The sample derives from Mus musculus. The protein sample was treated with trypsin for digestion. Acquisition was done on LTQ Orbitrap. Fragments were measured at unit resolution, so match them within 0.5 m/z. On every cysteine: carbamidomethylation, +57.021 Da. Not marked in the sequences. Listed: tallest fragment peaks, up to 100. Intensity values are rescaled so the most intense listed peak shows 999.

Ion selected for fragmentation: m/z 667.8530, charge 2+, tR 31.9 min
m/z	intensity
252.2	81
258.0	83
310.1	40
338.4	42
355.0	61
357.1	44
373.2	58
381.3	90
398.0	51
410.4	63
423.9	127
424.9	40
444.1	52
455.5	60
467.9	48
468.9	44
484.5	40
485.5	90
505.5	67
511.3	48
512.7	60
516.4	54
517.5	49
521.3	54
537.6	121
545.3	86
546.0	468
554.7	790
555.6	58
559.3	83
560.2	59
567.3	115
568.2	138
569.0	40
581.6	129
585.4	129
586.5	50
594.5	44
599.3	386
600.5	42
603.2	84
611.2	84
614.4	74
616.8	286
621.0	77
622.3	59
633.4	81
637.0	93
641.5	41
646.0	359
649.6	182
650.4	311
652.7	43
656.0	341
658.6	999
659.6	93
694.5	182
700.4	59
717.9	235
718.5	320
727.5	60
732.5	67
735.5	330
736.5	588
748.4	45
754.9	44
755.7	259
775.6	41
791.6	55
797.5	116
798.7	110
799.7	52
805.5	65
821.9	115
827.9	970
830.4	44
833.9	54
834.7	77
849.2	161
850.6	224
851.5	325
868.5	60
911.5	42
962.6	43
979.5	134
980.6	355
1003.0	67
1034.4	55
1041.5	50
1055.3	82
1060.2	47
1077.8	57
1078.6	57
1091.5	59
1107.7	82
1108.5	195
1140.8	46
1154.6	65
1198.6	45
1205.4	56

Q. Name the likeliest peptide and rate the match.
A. ILQEDPTNTAAR[+6.0201]
Reliability: 99%
Competing matches: n/a

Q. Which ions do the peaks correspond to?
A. y(2) (252.2) | y(7) (736.5) | y(8) (851.5) | y(9) (980.6) | y(10) (1108.5) | y(10)(2+) (554.7) | b(4) (484.5) | b(5) (599.3) | b(7) (797.5) | b(8) (911.5) | b(11) (1154.6) | y(5)-17 (521.3) | y(9)-18 (962.6) | b(3)-17 (338.4) | precursor-18(2+) (658.6)

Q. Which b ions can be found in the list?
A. b4, b5, b7, b8 and b11.